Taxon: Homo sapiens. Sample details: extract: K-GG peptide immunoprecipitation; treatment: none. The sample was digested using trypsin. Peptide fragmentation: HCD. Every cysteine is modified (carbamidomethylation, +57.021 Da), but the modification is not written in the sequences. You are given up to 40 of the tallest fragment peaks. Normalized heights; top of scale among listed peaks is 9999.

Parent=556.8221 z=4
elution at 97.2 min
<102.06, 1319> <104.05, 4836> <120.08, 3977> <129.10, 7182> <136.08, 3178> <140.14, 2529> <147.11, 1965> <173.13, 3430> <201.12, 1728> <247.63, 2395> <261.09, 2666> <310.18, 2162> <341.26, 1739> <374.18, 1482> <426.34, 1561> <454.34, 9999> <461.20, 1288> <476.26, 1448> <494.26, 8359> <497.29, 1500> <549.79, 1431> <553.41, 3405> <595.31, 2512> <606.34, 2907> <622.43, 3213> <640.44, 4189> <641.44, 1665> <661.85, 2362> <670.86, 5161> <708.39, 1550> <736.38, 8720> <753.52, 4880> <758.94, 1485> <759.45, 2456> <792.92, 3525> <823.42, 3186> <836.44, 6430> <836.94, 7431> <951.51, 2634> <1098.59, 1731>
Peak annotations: E immonium (102.06) | M immonium (104.05) | F immonium (120.08) | y1-H2O (129.10) | Y immonium (136.08) | y1 (147.11) | internal-SL-CO (173.13) | internal-SL (201.12) | y4++ (247.63) | internal-ME (261.09) | y2 (310.18) | b3 (341.26) | internal-LME (374.18) | a4 (426.34) | b4 (454.34) | y8++ (476.26) | y4 (494.26) | y9++ (549.79) | b5 (553.41) | y5 (595.31) | y10++ (606.34) | b6-H2O (622.43) | b6 (640.44) | y11-H2O++ (661.85) | y11++ (670.86) | y6 (708.39) | y12++ (736.38) | b7 (753.52) | b13++ (758.94) | b13++ 13C (759.45) | y13++ (792.92) | y7 (823.42) | y14++ (836.44) | y14++ 13C (836.94) | y8 (951.51) | y9 (1098.59)
Proposed sequence: KLVIVSLMELFKDITPSYK (very strong, 99%)
Mods: none; Error: +0.2 ppm; Source protein: Nucleolar complex protein 3 homolog (NOC3L, Q8WTT2); Residues whose order the peaks leave open: K1-V3, P16-S17